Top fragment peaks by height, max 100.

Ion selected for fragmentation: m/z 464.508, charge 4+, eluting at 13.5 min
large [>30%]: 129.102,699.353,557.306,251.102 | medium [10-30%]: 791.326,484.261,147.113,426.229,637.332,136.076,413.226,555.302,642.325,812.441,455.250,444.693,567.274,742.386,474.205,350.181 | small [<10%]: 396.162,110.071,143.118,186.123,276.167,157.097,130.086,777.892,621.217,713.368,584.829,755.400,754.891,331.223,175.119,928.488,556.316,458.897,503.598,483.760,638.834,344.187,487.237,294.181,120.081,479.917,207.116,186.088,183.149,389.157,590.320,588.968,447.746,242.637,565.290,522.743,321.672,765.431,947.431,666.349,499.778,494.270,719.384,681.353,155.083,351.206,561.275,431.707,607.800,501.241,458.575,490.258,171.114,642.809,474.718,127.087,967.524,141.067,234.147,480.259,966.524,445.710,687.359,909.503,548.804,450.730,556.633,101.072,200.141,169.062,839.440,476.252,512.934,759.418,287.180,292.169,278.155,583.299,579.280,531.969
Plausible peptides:
1. LDRERAEKLGPGDALSK (90%)
PTMs: none
Molecular formula: C78H135N25O27
Cleavages seen: 8 of 16
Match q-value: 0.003
Protein match: Efflux transporter, RND family, MFP subunit (Amuc_0102, B2ULQ3)
Location: 139-155
Taxon: Akkermansia muciniphila
Neutral mass: 1854.003 Da
Peak labels:
y1-H2O+: 129.102
y1-NH3+: 130.086
y1+: 147.113
y2+: 234.147
y7++: 344.187
b13+++: 479.917
b8++: 499.778
b14+++: 503.598
y11-H2O++: 548.804
b9++: 556.316
b10++: 584.829
y6+: 590.320
y7+: 687.359
b13++: 719.384
b14++: 754.891
Likely co-fragmented peptide: GVCQHHDLGPLGSAAHTR (4+), giving b2+ 157.097, y1+ 175.119, y2+ 276.167, y3+ 413.226, y4+ 484.261, y5+ 555.302, y7+ 699.353, y8+ 812.441

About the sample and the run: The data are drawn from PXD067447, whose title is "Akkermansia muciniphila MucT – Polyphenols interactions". The sample derives from Akkermansia muciniphila ATCC BAA-835. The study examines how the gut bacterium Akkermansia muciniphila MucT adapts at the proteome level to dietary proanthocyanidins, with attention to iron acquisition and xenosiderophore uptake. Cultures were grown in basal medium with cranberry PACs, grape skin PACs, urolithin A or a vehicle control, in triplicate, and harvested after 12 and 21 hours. Conditions of this sample: strain: MucT (ATCC BAA-835); material: cells; medium: basal medium; treatment: vehicle control; time: 12 h. The digestion used trypsin. The instrument was Orbitrap Exploris 480, and the fragmentation method was HCD.